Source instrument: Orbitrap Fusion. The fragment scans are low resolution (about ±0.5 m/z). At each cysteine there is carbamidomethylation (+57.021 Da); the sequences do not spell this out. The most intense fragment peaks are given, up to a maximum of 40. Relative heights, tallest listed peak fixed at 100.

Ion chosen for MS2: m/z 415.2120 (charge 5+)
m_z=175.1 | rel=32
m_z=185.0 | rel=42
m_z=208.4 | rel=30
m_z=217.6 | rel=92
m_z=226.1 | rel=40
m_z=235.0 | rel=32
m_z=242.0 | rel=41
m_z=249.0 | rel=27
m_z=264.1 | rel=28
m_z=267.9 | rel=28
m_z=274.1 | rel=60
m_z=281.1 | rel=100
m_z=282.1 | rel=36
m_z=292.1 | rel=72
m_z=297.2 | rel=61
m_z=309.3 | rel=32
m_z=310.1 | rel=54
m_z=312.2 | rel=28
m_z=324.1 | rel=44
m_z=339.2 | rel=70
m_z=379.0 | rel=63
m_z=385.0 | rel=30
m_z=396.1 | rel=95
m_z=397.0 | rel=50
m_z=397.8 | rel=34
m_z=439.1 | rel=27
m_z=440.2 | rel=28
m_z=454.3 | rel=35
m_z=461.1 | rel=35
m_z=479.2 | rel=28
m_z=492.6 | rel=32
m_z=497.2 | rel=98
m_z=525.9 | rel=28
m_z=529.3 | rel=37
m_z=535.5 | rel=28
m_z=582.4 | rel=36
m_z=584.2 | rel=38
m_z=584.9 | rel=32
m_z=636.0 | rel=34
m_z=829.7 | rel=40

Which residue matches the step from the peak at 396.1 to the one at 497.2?
The gap equals 101.1 and corresponds to threonine (T), which has a residue mass of 101.0.

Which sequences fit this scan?
R[+10.0083]NDTVGDHPAQMQHK[+8.0142]PSK[+8.0142]
P(correct): 99%

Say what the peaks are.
{"242.0": "y2+", "249.0": "b4++", "264.1": "b2-NH3+", "281.1": "b2+", "339.2": "y3+", "396.1": "b3+", "439.1": "b12-H2O+++ or b12-NH3+++", "479.2": "b4-H2O+", "497.2": "b4+", "525.9": "y14+++", "535.5": "y9++", "584.2": "y10++"}

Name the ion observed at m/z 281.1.
That peak, m/z 281.1, is b2+: the first 2 residues (RN), charge 1+.

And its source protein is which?
Consortin (CNST, Q6PJW8), residues 626 to 643.